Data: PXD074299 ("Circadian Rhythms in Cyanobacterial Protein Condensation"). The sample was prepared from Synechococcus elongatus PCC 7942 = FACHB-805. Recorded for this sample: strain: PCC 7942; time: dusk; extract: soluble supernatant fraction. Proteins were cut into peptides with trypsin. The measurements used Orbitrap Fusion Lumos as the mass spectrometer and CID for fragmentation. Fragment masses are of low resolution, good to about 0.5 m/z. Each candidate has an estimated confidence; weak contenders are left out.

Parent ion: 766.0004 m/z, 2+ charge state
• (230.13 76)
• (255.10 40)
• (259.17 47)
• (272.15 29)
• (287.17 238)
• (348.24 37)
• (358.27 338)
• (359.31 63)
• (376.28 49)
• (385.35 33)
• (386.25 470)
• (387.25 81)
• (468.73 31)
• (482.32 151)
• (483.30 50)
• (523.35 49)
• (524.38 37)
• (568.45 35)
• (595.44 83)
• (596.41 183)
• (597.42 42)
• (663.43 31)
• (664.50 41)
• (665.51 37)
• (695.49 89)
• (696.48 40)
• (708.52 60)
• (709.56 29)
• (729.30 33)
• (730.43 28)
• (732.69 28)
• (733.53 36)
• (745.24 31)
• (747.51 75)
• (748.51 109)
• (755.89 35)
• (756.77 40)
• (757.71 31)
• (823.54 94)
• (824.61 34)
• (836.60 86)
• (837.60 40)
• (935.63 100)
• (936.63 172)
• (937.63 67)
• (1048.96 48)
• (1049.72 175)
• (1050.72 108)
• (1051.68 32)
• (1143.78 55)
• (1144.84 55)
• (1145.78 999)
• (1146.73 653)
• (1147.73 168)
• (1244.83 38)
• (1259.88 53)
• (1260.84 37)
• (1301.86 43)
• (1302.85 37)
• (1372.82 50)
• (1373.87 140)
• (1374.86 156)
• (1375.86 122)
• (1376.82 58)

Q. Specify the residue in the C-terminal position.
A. It is arginine (R).

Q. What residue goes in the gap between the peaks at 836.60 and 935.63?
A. A difference of 99.03 is observed; it matches valine (V), residue mass 99.07.

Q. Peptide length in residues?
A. Residue count: 12.

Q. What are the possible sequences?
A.
- (tmt)-GVPIVQLLPIPR - 0.99

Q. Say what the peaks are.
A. 255.10: y2-NH3; 259.17: a1; 272.15: y2; 287.17: b1; 358.27: a2; 385.35: y3; 386.25: b2; 387.25: b2 M+1; 482.32: y4; 483.30: b3; 568.45: a4; 595.44: y5; 596.41: b4; 597.42: b4 M+1; 695.49: b5; 696.48: b5 M+1; 708.52: y6; 709.56: y6 M+1; 823.54: b6; 824.61: b6 M+1; 836.60: y7; 837.60: y7 M+1; 935.63: y8; 936.63: b7; 937.63: b7 M+1; 1049.72: b8; 1050.72: b8 M+1; 1145.78: y10; 1244.83: y11; 1259.88: b10; 1260.84: b10 M+1

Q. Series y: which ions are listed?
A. y2, y3, y4, y5, y6, y7, y8, y10 and y11.